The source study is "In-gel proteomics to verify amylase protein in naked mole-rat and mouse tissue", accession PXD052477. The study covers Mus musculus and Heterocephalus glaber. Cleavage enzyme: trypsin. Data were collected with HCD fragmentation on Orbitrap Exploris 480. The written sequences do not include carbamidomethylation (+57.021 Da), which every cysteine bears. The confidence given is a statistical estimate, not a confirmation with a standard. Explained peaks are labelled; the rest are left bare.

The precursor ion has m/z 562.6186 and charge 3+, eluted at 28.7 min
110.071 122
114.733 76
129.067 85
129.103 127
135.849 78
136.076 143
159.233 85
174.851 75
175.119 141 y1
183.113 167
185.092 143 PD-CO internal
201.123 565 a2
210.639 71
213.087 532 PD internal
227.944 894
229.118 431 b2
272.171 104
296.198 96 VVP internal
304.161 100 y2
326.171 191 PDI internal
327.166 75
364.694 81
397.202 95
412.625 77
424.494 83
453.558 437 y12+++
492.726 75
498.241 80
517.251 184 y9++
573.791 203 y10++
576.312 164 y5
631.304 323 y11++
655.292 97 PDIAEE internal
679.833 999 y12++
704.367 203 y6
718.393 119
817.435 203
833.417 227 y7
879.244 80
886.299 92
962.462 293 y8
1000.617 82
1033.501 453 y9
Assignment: EVVPDIAEEQGSKER [confident]
Mods: none; Calculated mass: 1684.8268 Da; Observed mass: 1684.834 Da